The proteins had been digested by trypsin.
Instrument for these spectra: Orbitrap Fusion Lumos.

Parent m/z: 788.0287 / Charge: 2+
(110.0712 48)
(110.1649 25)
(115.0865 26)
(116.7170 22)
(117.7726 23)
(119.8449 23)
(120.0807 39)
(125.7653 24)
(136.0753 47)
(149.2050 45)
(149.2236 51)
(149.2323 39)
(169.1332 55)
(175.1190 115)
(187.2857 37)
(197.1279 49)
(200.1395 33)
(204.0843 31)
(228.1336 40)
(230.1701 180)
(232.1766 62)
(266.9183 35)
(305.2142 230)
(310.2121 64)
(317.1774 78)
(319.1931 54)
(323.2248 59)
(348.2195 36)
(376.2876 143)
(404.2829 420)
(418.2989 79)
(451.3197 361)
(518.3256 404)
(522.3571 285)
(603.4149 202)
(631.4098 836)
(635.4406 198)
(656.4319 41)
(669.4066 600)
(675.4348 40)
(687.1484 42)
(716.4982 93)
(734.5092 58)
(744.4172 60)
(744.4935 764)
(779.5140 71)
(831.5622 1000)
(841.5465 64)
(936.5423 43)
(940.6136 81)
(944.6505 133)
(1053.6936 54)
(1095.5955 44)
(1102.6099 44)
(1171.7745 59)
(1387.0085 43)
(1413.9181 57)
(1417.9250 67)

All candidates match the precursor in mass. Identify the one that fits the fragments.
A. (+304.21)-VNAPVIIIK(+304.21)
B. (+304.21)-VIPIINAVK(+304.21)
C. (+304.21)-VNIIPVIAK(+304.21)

C fits best. Matched fragment ions of the b and y series: 4 for A, 3 for B and 14 for C.

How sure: high
Ion assignments: 831.5622 -> y5+, 631.4098 -> b3+, 744.4935 -> b4+, 404.2829 -> b1+, 518.3256 -> b2+, 451.3197 -> y1+, 522.3571 -> y2+, 305.2142 -> intact tag, 603.4149 -> a3+, 635.4406 -> y3+, 376.2876 -> a1+, 944.6505 -> y6+, 716.4982 -> y4-H2O+, 940.6136 -> b6+, 779.5140 -> prec-NH3++, 841.5465 -> b5+, 310.2121 -> int IPV, 1171.7745 -> y8+, 734.5092 -> y4+, 169.1332 -> int PV-CO, 1053.6936 -> b7+, 197.1279 -> int PV, 228.1336 -> int NI, 200.1395 -> int NI-CO